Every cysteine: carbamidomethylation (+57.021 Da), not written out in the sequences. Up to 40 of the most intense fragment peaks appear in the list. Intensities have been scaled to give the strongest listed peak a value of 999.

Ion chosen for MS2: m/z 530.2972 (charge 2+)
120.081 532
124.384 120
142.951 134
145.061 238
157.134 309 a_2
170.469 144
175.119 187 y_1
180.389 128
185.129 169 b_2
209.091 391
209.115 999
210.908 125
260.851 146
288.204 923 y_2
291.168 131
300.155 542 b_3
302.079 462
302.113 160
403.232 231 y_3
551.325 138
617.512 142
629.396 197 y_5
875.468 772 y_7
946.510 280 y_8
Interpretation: IADMLLDIR
ID confidence: confident, 99%
Modifications: none | Calculated mass: 1058.5794 Da | Matched intensity: 47% | Bond coverage: 7 of 8 | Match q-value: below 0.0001 | Protein's organism: Liquorilactobacillus hordei | Neutral mass: 1058.580 Da

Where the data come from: Label-free proteomics of water kefir lactic acid bacteria (Lactobacillus nagelii and Lactobacillus hordei) grown alone or in co-culture with Saccharomyces cerevisiae, to predict metabolic exchange between bacteria and yeast. Cultures were grown in water kefir medium for 10 h in triplicate; this dataset holds a single-culture L. hordei run. Recorded for this sample: organism: Liquorilactobacillus hordei; strain: TMW 1.1822; material: whole culture cells; treatment: none (single culture); time: 10 hour; medium: water kefir medium. Peptides were produced with trypsin as the protease. MS2 spectra: HCD, acquired on Q Exactive HF.